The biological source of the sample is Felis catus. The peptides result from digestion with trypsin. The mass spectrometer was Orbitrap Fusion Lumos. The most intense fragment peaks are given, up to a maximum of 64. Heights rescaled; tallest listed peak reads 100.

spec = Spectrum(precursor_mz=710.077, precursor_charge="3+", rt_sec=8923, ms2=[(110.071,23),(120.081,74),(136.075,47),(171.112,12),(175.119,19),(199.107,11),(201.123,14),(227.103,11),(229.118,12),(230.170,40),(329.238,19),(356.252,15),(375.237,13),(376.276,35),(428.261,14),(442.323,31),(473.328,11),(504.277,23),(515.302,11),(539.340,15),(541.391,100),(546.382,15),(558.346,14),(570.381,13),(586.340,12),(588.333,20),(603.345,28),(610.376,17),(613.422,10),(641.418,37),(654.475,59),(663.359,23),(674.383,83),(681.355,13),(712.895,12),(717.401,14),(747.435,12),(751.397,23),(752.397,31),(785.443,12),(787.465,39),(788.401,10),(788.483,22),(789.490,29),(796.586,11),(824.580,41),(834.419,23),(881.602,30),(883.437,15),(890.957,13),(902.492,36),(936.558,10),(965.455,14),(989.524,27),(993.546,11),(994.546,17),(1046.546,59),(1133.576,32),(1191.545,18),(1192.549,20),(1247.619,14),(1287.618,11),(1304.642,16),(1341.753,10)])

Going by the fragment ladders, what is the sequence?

The neutral mass of the precursor (m/z 710.077, 3+) is 2127.209 Da.

y series (read from the C-terminus; start 19.018, water plus a proton):
y1 175.119: +156.101 = R
y3 375.237: +200.118 = a gap consistent with L/I + S, or T + V
y4 504.277: +129.040 = E
y5 603.345: +99.068 = V
y6 674.383: +71.038 = A
y7 787.465: +113.082 = L/I
y8 902.492: +115.027 = D
y9 989.524: +87.032 = S
y10 1046.546: +57.022 = G
y11 1133.576: +87.030 = S
y12 1247.619: +114.043 = N
y13 1304.642: +57.023 = G
Difference between MH+ and the last y ion: 823.57 = a stretch that the mass alone does not identify

For the b series, read from the N-terminus and start from a proton (1.007):
b1 329.238: +328.231 = V with the terminal +229.16
b2 442.323: +113.085 = L/I
b3 541.391: +99.068 = V
b4 654.475: +113.084 = L/I
b6 824.580: +170.105 = a gap consistent with A + V, or G + L/I
b7 881.602: +57.022 = G
b 1341.753: +460.151 = a stretch that the mass alone does not identify

From these steps alone: (tmt)-VLVL[170.105 Da]GNSGSDLAVE[200.118 Da]R. Read L as L or I.

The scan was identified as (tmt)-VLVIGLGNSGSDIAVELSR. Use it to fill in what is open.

GL weighs 170.106, for the gap of 170.105.
LS weighs 200.116, for the gap of 200.118.
The peptide's calculated mass is 2127.210 Da.

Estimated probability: 0.99
Identified fragments: int IG at 171.112, y1 at 175.119, int LS at 201.123, int DI at 229.118, intact tag at 230.170, b1 at 329.238, y3 at 375.237, b2 at 442.323, y4 at 504.277, b3 at 541.391, y5 at 603.345, b4 at 654.475, y6 at 674.383, y7 at 787.465, a6 at 796.586, b6 at 824.580, b7 at 881.602, y8 at 902.492, y9 at 989.524, y10 at 1046.546, y11 at 1133.576, y12 at 1247.619, y13-NH3 at 1287.618, y13 at 1304.642, b12 at 1341.753